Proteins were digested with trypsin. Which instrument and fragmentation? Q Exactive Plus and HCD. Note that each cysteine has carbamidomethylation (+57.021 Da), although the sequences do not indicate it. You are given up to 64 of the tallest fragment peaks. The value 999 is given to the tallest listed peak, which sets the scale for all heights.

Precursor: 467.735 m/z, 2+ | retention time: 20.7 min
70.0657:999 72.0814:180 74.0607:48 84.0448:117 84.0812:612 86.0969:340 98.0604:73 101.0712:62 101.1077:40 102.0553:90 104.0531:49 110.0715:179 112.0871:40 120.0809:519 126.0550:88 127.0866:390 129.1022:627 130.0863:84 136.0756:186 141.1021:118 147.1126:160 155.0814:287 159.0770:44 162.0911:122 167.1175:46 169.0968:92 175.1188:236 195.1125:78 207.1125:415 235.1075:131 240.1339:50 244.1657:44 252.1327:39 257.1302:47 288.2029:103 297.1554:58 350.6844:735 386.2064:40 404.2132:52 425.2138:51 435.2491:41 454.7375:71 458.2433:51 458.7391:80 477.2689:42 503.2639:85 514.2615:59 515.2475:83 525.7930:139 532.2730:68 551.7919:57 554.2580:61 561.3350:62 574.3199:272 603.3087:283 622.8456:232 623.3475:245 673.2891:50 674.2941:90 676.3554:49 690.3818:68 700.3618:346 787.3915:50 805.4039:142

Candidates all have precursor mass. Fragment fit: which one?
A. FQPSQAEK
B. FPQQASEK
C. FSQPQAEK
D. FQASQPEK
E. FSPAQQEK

E fits best.

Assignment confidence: confident
Marked peaks:
imm(P)	70.07
imm(E-H2O)	84.04
imm(K-NH3)	84.08
imm(Q)	101.07
imm(K)	101.11
imm(E)	102.06
imm(F)	120.08
y1-H2O	129.10
y1-NH3	130.09
y1	147.11
a2	207.11
b2	235.11
int(PAQ)	297.16
y6^2+	350.68
y3-H2O	386.21
y3	404.21
int(PAQQ)	425.21
y4-H2O	514.26
y4-NH3	515.25
y4	532.27
int(PAQQE)	554.26
y5	603.31
y6	700.36
y7	787.39